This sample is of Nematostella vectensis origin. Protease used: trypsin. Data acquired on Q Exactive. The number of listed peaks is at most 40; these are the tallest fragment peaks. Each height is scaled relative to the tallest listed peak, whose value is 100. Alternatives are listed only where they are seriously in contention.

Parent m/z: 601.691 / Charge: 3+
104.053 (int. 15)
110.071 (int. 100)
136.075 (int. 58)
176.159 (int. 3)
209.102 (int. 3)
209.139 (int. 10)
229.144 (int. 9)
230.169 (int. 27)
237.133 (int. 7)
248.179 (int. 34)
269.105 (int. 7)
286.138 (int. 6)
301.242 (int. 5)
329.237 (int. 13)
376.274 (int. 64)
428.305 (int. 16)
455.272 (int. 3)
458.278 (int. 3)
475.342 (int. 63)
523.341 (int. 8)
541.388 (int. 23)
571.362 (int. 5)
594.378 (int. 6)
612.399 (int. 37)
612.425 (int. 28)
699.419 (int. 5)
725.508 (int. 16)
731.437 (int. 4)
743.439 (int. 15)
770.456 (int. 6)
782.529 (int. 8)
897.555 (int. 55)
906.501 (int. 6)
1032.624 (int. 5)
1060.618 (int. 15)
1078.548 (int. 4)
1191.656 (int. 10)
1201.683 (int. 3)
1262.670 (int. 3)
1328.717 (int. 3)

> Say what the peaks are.
376.274,y1 +K(+229.16)
475.342,y2 +V
612.399,y3 +H
743.439,y4 +M
906.501,y5 +Y
1078.548,y7 +GD
1262.670,y9 +AL
329.237,b1 +(+229.16)-V
428.305,b2 +V
541.388,b3 +L
612.425,b4 +A
725.508,b5 +L
782.529,b6 +G
897.555,b7 +D
1060.618,b8 +Y
1191.656,b9 +M
1328.717,b10 +H
301.242,a1
1032.624,a8
209.139,int HV-CO
237.133,int HV
269.105,int MH
286.138,int LGD
104.053,M immonium
110.071,H immonium
136.075,Y immonium
230.169,tag ion

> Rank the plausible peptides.
  (+229.16)-VVLALGDYMHVK(+229.16) (very high)

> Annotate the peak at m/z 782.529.
m/z 782.529 is assigned as b6, that is, the first 6 residues (VVLALG), charge 1+.

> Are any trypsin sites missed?
No.

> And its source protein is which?
RNA helicase (NEMVEDRAFT_v1g236625, A7RTJ5), residues 126 to 137.

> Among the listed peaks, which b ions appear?
b1, b2, b3, b4, b5, b6, b7, b8, b9 and b10.